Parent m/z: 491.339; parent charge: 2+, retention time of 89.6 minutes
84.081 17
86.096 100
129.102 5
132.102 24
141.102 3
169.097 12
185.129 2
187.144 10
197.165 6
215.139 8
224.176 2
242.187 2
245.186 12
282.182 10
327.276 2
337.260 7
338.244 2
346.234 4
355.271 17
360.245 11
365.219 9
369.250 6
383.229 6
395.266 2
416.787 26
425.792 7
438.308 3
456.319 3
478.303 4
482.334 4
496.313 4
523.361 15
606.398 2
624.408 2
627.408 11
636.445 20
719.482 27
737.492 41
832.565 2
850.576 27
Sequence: KLLPAITIL (99%)
Monoisotopic mass: 980.6634 Da
Share of listed intensity explained: 93%
Bond coverage: 6 of 8
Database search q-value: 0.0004
From protein: Mannose-1-phosphate guanylyltransferase regulatory subunit alpha (GMPPA, Q96IJ6)
Protein's organism: Homo sapiens
Fragment ions: immonium K-NH3 at 84.081; immonium L/I at 86.096; y1 at 132.102; int(PA-CO) at 141.102; int(PA) at 169.097; int(AI) at 185.129; int(IT-CO) at 187.144; int(IT) at 215.139; b2-H2O at 224.176; b2 at 242.187; y2 at 245.186; int(LPA) at 282.182; a3 at 327.276; b3-H2O at 337.260; b3-NH3 at 338.244; y3 at 346.234; b3 at 355.271; b7-H2O 2+ at 360.245; b7 2+ at 369.250; int(PAIT) at 383.229; int(LLPA) at 395.266; b8-H2O 2+ at 416.787; b8 2+ at 425.792; precursor-H2O 2+ at 482.334; int(PAITI) at 496.313; b5 at 523.361; y6 at 627.408; b6 at 636.445; b7-H2O at 719.482; b7 at 737.492; b8-H2O at 832.565; b8 at 850.576

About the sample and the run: Organism: Homo sapiens. The sample: run type: fraction series; strain: SK-N-MC expressing HLA-A*02:01; material: cells; health: Ewing sarcoma; treatment: interferon gamma; dose: 100 IU/mL; time: 24 h; extract: HLA class I peptides (bb7.2 immunoprecipitation); fraction: 7. Digestion: none; peptides measured without protease treatment. Which instrument and fragmentation? Orbitrap Fusion and HCD.